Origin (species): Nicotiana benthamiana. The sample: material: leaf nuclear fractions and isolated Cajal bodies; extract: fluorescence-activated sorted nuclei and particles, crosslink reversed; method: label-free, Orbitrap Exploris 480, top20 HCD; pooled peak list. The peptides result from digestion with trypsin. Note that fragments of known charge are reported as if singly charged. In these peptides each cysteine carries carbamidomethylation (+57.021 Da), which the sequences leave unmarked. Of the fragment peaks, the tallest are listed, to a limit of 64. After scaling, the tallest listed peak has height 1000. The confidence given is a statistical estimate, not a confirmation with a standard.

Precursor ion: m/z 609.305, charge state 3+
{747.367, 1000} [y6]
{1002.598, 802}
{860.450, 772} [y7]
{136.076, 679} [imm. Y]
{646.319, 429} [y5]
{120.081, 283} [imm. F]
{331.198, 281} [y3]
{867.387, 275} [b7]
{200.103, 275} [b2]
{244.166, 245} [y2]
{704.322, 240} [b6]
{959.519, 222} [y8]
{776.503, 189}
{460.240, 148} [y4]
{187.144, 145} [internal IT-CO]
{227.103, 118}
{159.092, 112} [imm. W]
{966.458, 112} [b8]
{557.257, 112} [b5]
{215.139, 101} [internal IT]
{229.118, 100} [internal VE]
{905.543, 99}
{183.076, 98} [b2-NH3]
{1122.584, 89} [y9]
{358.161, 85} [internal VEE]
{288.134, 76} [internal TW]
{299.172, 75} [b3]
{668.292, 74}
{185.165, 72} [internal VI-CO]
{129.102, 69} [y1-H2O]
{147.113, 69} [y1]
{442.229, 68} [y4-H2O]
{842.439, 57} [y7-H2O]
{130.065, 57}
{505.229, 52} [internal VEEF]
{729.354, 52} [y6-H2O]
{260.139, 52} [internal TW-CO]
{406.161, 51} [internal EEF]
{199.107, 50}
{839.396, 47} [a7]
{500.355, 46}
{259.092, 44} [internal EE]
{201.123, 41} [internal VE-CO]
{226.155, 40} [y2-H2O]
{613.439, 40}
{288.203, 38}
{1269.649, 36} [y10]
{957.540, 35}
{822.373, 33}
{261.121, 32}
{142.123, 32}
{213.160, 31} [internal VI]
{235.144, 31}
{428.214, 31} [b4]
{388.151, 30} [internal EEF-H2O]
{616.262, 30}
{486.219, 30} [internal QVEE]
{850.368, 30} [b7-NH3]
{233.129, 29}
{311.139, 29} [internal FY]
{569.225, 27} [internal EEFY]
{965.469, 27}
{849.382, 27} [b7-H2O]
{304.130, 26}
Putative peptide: AQVEEFYVITWESPK
Confidence in the match: almost certain, 99%
Theoretical neutral mass: 1824.8934 Da | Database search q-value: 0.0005 | Measured neutral mass: 1824.893 Da | Residues whose order the peaks leave open: A1-Q2